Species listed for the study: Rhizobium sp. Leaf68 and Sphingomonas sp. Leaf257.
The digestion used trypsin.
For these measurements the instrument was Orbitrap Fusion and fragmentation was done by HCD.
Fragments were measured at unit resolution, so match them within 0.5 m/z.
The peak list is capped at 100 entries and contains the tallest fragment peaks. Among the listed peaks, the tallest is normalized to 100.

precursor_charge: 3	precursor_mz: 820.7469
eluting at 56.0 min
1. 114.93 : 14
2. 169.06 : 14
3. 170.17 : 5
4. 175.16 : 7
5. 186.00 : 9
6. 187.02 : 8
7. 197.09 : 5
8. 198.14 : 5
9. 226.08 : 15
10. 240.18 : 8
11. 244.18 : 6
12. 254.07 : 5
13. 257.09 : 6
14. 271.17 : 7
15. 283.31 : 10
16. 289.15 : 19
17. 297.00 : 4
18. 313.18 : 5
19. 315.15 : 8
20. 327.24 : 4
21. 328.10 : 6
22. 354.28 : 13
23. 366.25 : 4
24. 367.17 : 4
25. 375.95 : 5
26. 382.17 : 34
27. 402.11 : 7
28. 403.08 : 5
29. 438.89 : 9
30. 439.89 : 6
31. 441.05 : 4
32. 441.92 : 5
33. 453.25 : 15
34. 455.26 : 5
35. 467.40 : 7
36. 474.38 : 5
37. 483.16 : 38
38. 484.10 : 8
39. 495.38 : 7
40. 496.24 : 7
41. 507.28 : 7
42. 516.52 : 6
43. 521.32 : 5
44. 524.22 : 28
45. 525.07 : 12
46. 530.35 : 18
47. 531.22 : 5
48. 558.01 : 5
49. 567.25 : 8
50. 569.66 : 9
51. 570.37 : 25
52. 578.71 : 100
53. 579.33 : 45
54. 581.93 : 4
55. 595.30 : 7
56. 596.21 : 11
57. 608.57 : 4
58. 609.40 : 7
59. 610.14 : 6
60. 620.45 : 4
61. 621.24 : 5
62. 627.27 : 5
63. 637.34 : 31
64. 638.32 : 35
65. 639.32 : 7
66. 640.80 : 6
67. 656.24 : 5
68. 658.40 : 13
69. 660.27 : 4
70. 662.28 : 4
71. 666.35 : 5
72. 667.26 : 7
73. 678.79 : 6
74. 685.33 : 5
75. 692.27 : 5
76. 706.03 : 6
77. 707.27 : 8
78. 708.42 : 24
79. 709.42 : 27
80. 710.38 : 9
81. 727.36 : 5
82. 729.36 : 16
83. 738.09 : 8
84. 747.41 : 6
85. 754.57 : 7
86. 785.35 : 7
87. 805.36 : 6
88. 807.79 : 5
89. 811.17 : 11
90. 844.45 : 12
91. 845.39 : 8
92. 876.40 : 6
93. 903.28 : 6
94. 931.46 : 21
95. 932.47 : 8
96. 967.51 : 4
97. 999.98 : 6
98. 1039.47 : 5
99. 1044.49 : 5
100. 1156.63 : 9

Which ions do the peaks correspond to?
175.16 y1
289.15 y2
530.35 y4
658.40 y5
729.36 y6
844.45 y7
931.46 y8
1156.63 y10
578.71 y10++
876.40 y17++
114.93 b1
186.00 b2
382.17 b4
567.25 b6
638.32 b7
709.42 b8
271.17 y2-H2O
169.06 b2-NH3
531.22 y4 13C
639.32 b7 13C
710.38 b8 13C
845.39 y7 13C
932.47 y8 13C

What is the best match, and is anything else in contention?
1. [+43.0058]-AAPVGQAAIPAAGGEPQSDAQQINR [90%]

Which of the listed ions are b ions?
b1, b2, b4, b6, b7 and b8.

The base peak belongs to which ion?
mz=578.71; ion=y10++; description=the last 10 residues (PQSDAQQINR), charge 2+